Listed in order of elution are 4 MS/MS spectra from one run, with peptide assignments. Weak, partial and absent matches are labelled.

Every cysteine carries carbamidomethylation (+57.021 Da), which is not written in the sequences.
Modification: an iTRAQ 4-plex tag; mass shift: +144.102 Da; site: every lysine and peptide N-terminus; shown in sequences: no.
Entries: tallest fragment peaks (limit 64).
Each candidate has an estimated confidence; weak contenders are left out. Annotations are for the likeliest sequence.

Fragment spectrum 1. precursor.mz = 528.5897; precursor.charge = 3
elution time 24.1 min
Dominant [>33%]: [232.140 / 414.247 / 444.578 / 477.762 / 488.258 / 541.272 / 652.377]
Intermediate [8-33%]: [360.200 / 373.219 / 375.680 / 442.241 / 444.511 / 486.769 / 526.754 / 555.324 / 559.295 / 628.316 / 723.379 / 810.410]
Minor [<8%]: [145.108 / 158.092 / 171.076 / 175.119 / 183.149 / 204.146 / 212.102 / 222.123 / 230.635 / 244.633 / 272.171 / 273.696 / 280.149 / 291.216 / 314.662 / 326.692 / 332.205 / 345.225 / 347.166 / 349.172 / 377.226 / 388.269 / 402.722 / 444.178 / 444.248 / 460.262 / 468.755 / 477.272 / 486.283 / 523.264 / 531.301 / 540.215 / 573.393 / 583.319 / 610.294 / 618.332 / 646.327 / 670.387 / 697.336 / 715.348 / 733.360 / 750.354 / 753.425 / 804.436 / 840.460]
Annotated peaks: 175.119 -> y1 +R; 373.219 -> y3 +PT; 540.215 -> y4 +S[Phospho]; 750.354 -> y6 +PL; 375.680 -> y6++; 232.140 -> b1 +S; 360.200 -> b3 +GA; 488.258 -> b4 +Q; 559.295 -> b5 +A; 646.327 -> b6 +S; 733.360 -> b7 +S; 158.092 -> y1-NH3; 442.241 -> y4-H3PO4; 555.324 -> y5-H3PO4; 652.377 -> y6-H3PO4; 326.692 -> y6-H3PO4++; 753.425 -> y7-H3PO4; 840.460 -> y8-H3PO4; 628.316 -> b6-H2O; 715.348 -> b7-H2O; 204.146 -> a1; 332.205 -> a3; 460.262 -> a4; 531.301 -> a5; 618.332 -> a6; 145.108 -> whole tag
Putative IDs:
1. SGAQASSTPLS[Phospho]PTR	confident

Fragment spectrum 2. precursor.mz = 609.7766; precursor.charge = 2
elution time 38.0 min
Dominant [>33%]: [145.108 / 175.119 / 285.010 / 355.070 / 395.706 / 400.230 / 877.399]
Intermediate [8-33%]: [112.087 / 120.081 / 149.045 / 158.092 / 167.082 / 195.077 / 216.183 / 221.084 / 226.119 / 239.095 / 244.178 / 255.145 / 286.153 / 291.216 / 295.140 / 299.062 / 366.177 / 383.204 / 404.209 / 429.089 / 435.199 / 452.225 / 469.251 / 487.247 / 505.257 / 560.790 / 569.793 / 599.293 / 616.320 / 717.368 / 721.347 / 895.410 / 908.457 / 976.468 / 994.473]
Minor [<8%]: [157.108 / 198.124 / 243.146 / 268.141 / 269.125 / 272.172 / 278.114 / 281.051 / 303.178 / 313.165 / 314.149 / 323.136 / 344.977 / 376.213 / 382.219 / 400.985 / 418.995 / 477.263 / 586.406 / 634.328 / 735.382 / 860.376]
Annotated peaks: 175.119 -> y1 +R; 303.178 -> y2 +Q; 400.230 -> y3 +P; 244.178 -> b1 +V; 404.209 -> b2 +C; 505.257 -> b3 +T; 157.108 -> y1-H2O; 158.092 -> y1-NH3; 286.153 -> y2-NH3; 382.219 -> y3-H2O; 383.204 -> y3-NH3; 469.251 -> y4-H3PO4; 616.320 -> y5-H3PO4; 717.368 -> y6-H3PO4; 877.399 -> y7-H3PO4; 487.247 -> b3-H2O; 721.347 -> b5-H3PO4; 216.183 -> a1; 376.213 -> a2; 477.263 -> a3; 560.790 -> prec-H3PO4++; 198.124 -> internal PQ-CO; 226.119 -> internal PQ; 112.087 -> Imm-R-NH3; 120.081 -> Imm-F; 145.108 -> whole tag
Putative IDs:
1. VCTFS[Phospho]PQR	confident

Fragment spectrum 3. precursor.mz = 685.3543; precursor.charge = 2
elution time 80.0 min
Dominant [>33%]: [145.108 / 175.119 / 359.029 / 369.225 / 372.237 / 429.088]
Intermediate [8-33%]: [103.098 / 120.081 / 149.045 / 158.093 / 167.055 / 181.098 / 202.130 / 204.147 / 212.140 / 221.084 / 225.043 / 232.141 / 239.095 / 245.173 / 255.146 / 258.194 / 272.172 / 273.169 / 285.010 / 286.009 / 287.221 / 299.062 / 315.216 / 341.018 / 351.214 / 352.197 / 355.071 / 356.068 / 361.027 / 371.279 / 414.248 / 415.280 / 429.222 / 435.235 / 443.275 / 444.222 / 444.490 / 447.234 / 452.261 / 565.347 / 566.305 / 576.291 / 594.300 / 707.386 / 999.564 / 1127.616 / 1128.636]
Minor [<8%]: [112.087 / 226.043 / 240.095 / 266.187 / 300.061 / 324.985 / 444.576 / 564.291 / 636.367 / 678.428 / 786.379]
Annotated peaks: 175.119 -> y1 +R; 272.172 -> y2 +P; 369.225 -> y3 +P; 273.169 -> b1 +Q; 447.234 -> b3 +SS; 594.300 -> b4 +F; 707.386 -> b5 +I; 158.093 -> y1-NH3; 255.146 -> y2-NH3; 351.214 -> y3-H2O; 352.197 -> y3-NH3; 452.261 -> y4-H3PO4; 565.347 -> y5-H3PO4; 678.428 -> y6-H3PO4; 999.564 -> y9-H3PO4; 429.222 -> b3-H2O; 576.291 -> b4-H2O; 245.173 -> a1; 566.305 -> a4; 636.367 -> prec-H3PO4++; 112.087 -> Imm-R-NH3; 120.081 -> Imm-F; 145.108 -> whole tag
Putative IDs:
1. QSSFILT[Phospho]PPR	confident

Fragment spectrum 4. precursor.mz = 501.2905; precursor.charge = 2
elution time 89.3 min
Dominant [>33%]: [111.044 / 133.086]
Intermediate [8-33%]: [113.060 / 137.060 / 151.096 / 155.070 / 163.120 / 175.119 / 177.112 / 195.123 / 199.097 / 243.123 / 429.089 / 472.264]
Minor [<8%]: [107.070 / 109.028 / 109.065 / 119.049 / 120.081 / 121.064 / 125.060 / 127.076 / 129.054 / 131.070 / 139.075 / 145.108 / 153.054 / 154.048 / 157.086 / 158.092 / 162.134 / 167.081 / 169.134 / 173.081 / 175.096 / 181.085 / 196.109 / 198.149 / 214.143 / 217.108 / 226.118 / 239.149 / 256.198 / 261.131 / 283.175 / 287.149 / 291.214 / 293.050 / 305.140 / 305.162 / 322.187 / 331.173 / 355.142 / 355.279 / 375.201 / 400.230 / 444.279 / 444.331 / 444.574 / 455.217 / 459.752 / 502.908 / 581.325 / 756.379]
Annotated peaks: none made
Putative IDs: unknown

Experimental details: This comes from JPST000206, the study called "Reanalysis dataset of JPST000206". The material is from Homo sapiens. Conditions of this sample: strain: HCT116; material: cells; extract: IMAC phosphopeptide enrichment; itraq mix: metastatic clone (116, 117) and non-metastatic parent clone (114, 115). Digestion was done with trypsin. The spectra were recorded on LTQ Orbitrap Velos.